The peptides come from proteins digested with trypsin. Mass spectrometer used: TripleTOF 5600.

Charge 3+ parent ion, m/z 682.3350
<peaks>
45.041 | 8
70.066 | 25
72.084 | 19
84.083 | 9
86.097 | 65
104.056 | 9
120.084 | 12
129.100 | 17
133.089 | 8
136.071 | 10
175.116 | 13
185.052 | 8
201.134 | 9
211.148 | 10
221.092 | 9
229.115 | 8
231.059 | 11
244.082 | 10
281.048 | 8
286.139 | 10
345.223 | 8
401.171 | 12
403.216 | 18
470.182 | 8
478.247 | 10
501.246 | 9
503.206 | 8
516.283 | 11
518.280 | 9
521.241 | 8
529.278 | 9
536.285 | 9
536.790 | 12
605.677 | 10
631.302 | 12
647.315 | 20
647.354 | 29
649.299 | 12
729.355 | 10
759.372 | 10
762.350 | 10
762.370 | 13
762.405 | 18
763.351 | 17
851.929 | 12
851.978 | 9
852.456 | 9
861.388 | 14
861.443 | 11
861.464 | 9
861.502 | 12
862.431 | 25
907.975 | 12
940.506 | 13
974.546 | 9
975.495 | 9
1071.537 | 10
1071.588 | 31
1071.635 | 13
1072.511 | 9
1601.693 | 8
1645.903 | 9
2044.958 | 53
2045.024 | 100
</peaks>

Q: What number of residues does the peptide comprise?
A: The peptide has 18 residues.

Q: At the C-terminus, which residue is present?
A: It is arginine (R).

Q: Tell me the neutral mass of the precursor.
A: Subtract 1.00728 from the m/z and multiply the result by 3: 2043.983 Da.

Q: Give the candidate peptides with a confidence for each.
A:
* DDLGDDKSKPIVDMILDR (0.99)

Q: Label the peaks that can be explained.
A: 175.116: y1+; 403.216: y3+; 647.354: y5+; 762.370: y6+; 861.443: y7+; 974.546: y8+; 1071.588: y9+; 536.285: y9++; 907.975: y16++; 231.059: b2+; 401.171: b4+; 1071.537: b10+; 2045.024: prec+; 286.139: int(DLG); 70.066: imm(P); 84.083: imm(K-NH3); 86.097: imm(L/I)

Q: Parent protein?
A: 6-phosphogluconate dehydrogenase, decarboxylating (Lreu_1766, A5VMD1, Limosilactobacillus reuteri), residues 246 to 263.

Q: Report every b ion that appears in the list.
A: b2, b4 and b10.

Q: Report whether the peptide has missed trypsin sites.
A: 1, on the C-terminal side of K7.